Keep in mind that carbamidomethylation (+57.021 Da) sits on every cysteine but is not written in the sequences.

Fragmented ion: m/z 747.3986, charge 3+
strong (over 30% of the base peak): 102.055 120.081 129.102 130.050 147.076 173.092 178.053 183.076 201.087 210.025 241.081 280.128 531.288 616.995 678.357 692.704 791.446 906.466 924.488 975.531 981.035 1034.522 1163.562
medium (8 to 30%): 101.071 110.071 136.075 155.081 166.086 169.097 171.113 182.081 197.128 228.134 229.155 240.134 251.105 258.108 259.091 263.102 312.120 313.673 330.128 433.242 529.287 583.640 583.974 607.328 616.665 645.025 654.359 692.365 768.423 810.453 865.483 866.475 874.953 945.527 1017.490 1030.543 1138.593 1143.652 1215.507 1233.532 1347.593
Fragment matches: 120.081 -> imm F, 981.035 -> b18²⁺, 924.488 -> b17²⁺, 280.128 -> y2, 166.086 -> y1, 263.102 -> y2-NH3, 874.953 -> b16²⁺, 110.071 -> imm H, 529.287 -> b5, 313.673 -> b6²⁺, 810.453 -> b8
Best candidate: RAFPGPLAKDDTHKVDVINF
Confidence: 90%
Molecular formula: C102H158N28O29
Share of listed intensity explained: 18%
Cleavages seen: 7 of 19
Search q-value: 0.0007

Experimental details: The biological source of the sample is Homo sapiens. Conditions of this sample: material: prefrontal cortex, sarkosyl-insoluble filament extract; clinical group: FTLD-TDP type C; extract: sarkosyl-insoluble, chymotrypsin digest; fraction: 1. Digested with chymotrypsin. Run on Q Exactive Plus, fragmented with HCD.